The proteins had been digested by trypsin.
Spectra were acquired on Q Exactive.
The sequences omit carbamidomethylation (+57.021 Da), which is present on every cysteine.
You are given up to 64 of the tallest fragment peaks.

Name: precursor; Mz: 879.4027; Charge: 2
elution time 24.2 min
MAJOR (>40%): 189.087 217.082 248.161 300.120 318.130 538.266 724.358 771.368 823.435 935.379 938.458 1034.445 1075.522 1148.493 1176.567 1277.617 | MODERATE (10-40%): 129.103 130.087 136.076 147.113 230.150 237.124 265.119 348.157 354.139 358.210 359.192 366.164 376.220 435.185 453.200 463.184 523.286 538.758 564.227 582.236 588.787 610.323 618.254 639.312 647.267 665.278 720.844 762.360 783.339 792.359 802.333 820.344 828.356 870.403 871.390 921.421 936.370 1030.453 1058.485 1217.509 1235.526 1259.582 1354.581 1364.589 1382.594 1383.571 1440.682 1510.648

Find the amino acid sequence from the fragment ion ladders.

The precursor sits at m/z 879.4027 with charge 2+, so the neutral mass is 1756.791 Da.

With water plus a proton (19.018) as the starting point, the y ladder from the C-terminus reads:
y1 147.113: +128.095 = K
y2 248.161: +101.048 = T
y3 376.220: +128.059 = Q
y4 523.286: +147.066 = F
y5 610.323: +87.037 = S
y6 724.358: +114.035 = N
y7 823.435: +99.077 = V
y8 938.458: +115.023 = D
y9 1075.522: +137.064 = H
y10 1176.567: +101.045 = T
y11 1277.617: +101.050 = T
y12 1440.682: +163.065 = Y
Final y -> MH+: 317.12 = possibly M + W (order not shown)

b-ion ladder, read starting at the N-terminus, from a single proton (1.007):
b2 217.082: +216.075 = possibly D + T, or E + S (order not shown)
b3 318.130: +101.048 = T
b5 582.236: +264.106 = possibly T + Y (order not shown)
b7 820.344: +238.108 = possibly H + T (order not shown)
b8 935.379: +115.035 = D
b9 1034.445: +99.066 = V
b10 1148.493: +114.048 = N
b11 1235.526: +87.033 = S
b12 1382.594: +147.068 = F
b13 1510.648: +128.054 = Q
How far from the last b ion to MH+ minus water? 229.14 = possibly K + T (order not shown)

Combined: {216.075}TYTTHDVNSFQTK. These steps give only the mass of each gap.

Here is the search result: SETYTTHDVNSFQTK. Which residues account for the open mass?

SE accounts for the 216.075 gap (calc. 216.075).
Peptide mass: 1756.790 Da (calculated).

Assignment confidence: secure, 99%
Peak annotations: y1 (147.113), y2 (248.161), y3 (376.220), y4 (523.286), y5 (610.323), y6 (724.358), y7 (823.435), y8 (938.458), y9 (1075.522), y9++ (538.266), y10 (1176.567), y10++ (588.787), y11 (1277.617), y11++ (639.312), y12 (1440.682), y12++ (720.844), y13++ (771.368), b2 (217.082), b3 (318.130), b5 (582.236), b7 (820.344), b8 (935.379), b9 (1034.445), b10 (1148.493), b11 (1235.526), b12 (1382.594), b13 (1510.648), y1-H2O (129.103), y1-NH3 (130.087), y2-H2O (230.150), y3-H2O (358.210), y3-NH3 (359.192), y9-NH3 (1058.485), y13-H2O++ (762.360), b3-H2O (300.120), b4-H2O (463.184), b5-H2O (564.227), b6-H2O (665.278), b7-H2O (802.333), b11-H2O (1217.509), b12-H2O (1364.589), a2 (189.087), a7 (792.359), parent-H2O++ (870.403), int(TY-CO) (237.124), int(TY) (265.119), int(TYT-H2O) (348.157), int(TYT) (366.164), immonium Y (136.076)